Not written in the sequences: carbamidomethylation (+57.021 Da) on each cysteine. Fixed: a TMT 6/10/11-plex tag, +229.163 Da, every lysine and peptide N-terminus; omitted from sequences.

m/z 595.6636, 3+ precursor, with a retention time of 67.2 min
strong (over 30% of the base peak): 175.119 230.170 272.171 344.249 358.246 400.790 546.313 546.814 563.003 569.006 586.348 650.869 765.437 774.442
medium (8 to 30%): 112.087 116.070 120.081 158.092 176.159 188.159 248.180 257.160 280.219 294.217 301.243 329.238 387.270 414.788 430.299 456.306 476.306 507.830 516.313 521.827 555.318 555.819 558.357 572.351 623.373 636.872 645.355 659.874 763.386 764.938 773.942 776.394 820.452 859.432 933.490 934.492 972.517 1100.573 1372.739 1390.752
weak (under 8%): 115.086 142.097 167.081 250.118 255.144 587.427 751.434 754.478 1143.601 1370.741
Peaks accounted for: Imm-R-NH3 = 112.087; y1-NH3 = 158.092; y1 = 175.119; cleaved tag = 230.170; y2-NH3 = 257.160; b1++ = 294.217; b2++ = 358.246; y3 = 387.270; b3++ = 414.788; b4-H3PO4++ = 456.306; y4 = 516.313; b5-H3PO4++ = 521.827; parent-H3PO4+++ = 563.003; b6-H3PO4++ = 586.348; b1 = 587.427; y5 = 645.355; b7-H3PO4++ = 650.869; y6 = 776.394; y7-H3PO4 = 859.432; y8-H3PO4 = 972.517; y9-H3PO4 = 1100.573
Proposed peptides:
- KQIT(ph)MEELVR: confident
Mods: phosphorylation on T4 | Theoretical neutral mass: 1783.9673 Da | Precursor mass error: +0.9 ppm | Neutral mass: 1783.969 Da | Order not fixed by the main ion series: L8-V9

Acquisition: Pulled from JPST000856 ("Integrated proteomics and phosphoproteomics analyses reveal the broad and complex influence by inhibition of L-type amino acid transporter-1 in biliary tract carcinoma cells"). The sample was taken from Homo sapiens. Recorded for this sample: strain: KKU-213; material: biliary tract cancer cells; extract: IMAC phosphopeptide enrichment. Peptides were produced with trypsin as the protease. Tandem mass spectra were obtained on Q Exactive.